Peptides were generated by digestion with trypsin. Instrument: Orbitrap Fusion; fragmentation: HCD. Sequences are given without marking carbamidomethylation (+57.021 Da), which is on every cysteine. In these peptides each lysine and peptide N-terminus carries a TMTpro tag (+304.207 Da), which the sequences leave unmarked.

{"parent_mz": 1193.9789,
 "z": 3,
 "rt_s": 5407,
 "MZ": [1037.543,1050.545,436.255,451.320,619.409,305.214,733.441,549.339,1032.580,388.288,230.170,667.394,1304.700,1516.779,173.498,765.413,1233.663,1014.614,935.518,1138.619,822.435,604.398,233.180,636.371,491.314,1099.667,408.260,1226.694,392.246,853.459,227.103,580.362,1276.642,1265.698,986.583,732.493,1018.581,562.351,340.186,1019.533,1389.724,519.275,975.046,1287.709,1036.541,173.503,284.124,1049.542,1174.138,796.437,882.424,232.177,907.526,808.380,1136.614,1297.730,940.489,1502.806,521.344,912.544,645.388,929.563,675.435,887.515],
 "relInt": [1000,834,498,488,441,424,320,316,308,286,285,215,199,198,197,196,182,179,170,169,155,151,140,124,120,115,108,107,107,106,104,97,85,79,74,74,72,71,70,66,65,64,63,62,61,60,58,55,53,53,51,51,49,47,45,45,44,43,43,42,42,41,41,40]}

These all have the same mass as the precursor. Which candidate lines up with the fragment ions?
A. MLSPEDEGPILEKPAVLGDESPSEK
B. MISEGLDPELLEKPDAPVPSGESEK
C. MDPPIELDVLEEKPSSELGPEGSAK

Candidate B. Matched b and y ions: 6 for A, 27 for B and 2 for C.

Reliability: almost certain
Fragment matches: 451.320 [y1] | 580.362 [y2] | 667.394 [y3] | 796.437 [y4] | 853.459 [y5] | 940.489 [y6] | 1037.543 [y7] | 519.275 [y7++] | 1136.614 [y8] | 1233.663 [y9] | 1304.700 [y10] | 1516.779 [y12] | 975.046 [y13++] | 1265.698 [y18++] | 436.255 [b1] | 549.339 [b2] | 636.371 [b3] | 765.413 [b4] | 822.435 [b5] | 935.518 [b6] | 1050.545 [b7] | 1276.642 [b9] | 1389.724 [b10] | 1502.806 [b11] | 1032.580 [b13++] | 1138.619 [b15++] | 1174.138 [b16++] | 562.351 [y2-H2O] | 1019.533 [y7-H2O] | 408.260 [a1] | 521.344 [a2] | 907.526 [a6] | 227.103 [int PE] | 284.124 [int PDA] | 340.186 [int PEL] | 645.388 [int KPD] | 675.435 [int LEK] | 1014.614 [int PELLEK] | 305.214 [whole tag]